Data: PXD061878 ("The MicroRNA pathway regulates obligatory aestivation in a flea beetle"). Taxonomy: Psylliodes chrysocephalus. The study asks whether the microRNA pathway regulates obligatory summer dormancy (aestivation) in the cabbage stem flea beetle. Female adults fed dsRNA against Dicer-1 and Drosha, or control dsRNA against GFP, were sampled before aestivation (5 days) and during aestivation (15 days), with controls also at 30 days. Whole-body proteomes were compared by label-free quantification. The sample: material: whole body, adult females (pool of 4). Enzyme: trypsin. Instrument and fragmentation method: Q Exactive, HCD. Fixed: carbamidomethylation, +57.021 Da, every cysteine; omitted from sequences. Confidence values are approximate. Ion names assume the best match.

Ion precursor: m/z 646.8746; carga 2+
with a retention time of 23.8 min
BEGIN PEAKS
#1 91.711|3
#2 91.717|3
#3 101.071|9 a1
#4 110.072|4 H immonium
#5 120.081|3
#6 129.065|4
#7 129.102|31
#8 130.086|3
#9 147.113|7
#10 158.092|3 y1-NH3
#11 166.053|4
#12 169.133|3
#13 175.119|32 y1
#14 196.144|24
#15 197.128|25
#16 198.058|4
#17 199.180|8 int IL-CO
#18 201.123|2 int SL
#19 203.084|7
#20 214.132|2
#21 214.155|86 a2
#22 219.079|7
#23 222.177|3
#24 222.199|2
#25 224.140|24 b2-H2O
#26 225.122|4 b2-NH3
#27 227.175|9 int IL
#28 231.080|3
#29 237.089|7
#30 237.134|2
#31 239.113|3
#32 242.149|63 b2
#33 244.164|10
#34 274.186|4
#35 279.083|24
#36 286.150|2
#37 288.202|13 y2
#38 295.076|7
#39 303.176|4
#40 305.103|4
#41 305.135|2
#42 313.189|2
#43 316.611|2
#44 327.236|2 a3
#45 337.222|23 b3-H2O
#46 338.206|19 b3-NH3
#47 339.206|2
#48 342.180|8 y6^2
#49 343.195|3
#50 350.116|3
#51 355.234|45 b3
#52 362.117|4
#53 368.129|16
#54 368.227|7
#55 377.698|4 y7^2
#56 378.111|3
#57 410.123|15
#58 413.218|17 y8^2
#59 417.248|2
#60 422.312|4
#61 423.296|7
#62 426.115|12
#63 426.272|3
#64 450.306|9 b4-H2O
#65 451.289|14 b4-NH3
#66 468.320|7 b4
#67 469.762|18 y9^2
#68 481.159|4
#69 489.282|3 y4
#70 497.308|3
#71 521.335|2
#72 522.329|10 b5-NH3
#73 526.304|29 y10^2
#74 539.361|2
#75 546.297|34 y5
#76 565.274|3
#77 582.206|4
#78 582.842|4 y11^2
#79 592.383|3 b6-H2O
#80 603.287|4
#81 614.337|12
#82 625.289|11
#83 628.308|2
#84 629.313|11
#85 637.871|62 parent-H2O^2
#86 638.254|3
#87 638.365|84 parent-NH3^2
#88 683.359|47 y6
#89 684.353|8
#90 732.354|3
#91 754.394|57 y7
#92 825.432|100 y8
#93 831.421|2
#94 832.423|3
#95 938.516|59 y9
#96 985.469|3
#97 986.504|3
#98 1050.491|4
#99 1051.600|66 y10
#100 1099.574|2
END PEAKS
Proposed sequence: QILIAAHGNSLR
How sure: almost certain
Mods: none; Precursor error: -1.1 ppm; Matched intensity: 72%; Organism: Psylliodes chrysocephalus